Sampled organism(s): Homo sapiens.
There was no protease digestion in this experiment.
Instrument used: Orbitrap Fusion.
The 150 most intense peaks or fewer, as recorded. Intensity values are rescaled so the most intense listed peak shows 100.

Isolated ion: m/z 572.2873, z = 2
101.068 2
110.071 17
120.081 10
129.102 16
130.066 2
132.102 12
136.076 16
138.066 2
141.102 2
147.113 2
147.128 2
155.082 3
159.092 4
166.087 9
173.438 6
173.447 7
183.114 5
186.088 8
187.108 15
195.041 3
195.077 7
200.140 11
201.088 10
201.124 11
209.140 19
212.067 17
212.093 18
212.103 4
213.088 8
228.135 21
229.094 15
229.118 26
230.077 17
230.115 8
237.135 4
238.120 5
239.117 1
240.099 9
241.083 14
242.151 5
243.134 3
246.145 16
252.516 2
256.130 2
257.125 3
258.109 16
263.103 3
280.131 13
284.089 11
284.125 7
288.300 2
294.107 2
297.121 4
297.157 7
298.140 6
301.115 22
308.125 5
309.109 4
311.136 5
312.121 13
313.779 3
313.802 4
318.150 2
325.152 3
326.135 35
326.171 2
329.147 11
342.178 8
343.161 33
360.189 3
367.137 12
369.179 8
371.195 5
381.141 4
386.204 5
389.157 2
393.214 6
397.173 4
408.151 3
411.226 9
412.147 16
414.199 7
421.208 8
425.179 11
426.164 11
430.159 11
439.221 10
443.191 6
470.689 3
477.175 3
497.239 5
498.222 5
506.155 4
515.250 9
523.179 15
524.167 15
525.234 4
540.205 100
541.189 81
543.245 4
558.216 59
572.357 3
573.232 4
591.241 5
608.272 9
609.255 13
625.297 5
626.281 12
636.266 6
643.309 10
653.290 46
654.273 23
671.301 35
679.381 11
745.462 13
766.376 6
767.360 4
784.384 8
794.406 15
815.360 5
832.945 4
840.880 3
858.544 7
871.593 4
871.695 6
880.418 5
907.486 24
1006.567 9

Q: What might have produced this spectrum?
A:
1. QEANDILNNL | almost certain

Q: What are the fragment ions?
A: b5-H2O+ at 540.205; b5-NH3+ at 541.189; b5+ at 558.216; b6-H2O+ at 653.290; b6+ at 671.301; y3-NH3+ at 343.161; y2-NH3+ at 229.118; b6-NH3+ at 654.273; int AND at 301.115; y2-H2O+ at 228.135; int ND at 230.077; y2+ at 246.145; b2+ at 258.109; int NN at 229.094; b2-NH3+ at 241.083; b3-NH3+ at 312.121; y1+ at 132.102; int EAND at 430.159; b4-H2O+ at 425.179; b3+ at 329.147; b4-NH3+ at 426.164; a6+ at 643.309; int EA at 201.088; b2-H2O+ at 240.099; b7+ at 784.384; a2+ at 230.115; y3-H2O+ at 342.178; int AN at 186.088; int ANDI at 414.199; b4+ at 443.191; b7-H2O+ at 766.376; b3-H2O+ at 311.136; b8-H2O+ at 880.418; b7-NH3+ at 767.360; y3+ at 360.189